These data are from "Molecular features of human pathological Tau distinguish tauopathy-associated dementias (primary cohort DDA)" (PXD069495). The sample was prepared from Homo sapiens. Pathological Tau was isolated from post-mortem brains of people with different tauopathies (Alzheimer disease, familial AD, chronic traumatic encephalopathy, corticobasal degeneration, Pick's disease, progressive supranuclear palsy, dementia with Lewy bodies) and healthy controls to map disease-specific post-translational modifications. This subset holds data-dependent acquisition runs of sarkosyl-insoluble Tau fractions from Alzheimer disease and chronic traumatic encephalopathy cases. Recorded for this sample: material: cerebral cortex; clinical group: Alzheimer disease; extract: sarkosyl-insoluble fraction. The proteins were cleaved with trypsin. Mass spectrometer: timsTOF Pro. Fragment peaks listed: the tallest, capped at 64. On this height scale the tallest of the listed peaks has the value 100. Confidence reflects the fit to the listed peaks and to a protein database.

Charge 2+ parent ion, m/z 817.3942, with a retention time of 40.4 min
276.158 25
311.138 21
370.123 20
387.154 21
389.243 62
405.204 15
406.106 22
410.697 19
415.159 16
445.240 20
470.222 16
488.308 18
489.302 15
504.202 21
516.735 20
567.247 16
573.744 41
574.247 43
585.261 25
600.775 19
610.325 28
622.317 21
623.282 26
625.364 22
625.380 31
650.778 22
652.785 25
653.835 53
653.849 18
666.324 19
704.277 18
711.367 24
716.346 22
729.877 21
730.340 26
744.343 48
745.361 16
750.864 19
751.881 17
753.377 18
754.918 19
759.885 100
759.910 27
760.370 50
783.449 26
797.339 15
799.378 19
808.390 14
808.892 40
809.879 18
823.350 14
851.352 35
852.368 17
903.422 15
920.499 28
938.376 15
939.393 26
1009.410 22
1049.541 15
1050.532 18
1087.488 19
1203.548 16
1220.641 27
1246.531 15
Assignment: DPDSGLEHSAHVLEK (near certain)
PTMs: none; Chemical formula: C69H108N20O26; Intensity explained: 48%; Protein: Poly [ADP-ribose] polymerase 1 (PARP1, P09874); Protein positions: 534-548; Termini: one end was not made by the enzyme; Order taken from the database: G5-L6
Marked peaks:
276.158: y2
389.243: y3
488.308: y4
625.364: y5
783.449: y7
920.499: y8
1049.541: y9
610.325: y11++
653.835: y12++
711.367: y13++
759.885: y14++
585.261: b6
851.352: b8
938.376: b9
1009.410: b10
573.744: b11++
623.282: b12++
744.343: b14++
750.864: y14-H2O++
567.247: b6-H2O
808.390: p-H2O++
808.892: p-NH3++
470.222: int. PDSGL
574.247: b11++ M+1